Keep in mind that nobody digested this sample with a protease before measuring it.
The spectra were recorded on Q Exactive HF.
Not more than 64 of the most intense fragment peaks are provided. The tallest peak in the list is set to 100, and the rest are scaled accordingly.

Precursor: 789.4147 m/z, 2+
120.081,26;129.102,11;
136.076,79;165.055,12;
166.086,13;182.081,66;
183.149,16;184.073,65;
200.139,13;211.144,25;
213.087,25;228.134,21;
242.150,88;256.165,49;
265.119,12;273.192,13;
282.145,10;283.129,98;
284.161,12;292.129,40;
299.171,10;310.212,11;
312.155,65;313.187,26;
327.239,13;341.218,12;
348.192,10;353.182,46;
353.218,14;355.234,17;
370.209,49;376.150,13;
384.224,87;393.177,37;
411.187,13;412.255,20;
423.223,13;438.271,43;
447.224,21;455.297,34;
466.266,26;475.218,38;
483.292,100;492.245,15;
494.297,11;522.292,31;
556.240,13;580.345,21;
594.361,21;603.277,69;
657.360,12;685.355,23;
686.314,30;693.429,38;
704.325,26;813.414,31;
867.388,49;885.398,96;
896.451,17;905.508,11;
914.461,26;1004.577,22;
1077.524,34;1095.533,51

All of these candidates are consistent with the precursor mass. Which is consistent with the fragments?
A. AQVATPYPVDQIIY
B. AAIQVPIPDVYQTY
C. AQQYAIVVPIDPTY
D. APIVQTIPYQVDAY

Answer B: AAIQVPIPDVYQTY.

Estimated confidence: 99%
Fragment matches: 182.081 y1 | 283.129 y2 | 411.187 y3 | 885.398 y7 | 1095.533 y9 | 256.165 b3 | 384.224 b4 | 483.292 b5 | 580.345 b6 | 693.429 b7 | 905.508 b9 | 1004.577 b10 | 265.119 y2-18 | 393.177 y3-18 | 556.240 y4-18 | 867.388 y7-18 | 1077.524 y9-18 | 466.266 b5-17 | 455.297 a5 | 183.149 int PI-28 | 200.139 int QV-28 | 211.144 int PI | 213.087 int PD | 228.134 int QV | 242.150 int IQ | 292.129 int YQ | 310.212 int VPI | 312.155 int PDV | 313.187 int AIQ | 341.218 int IQV | 412.255 int AIQV | 423.223 int PIPD | 438.271 int IQVP | 475.218 int PDVY | 492.245 int VYQT | 522.292 int PIPDV | 603.277 int PDVYQ | 685.355 int PIPDVY | 704.325 int PDVYQT | 136.076 imm Y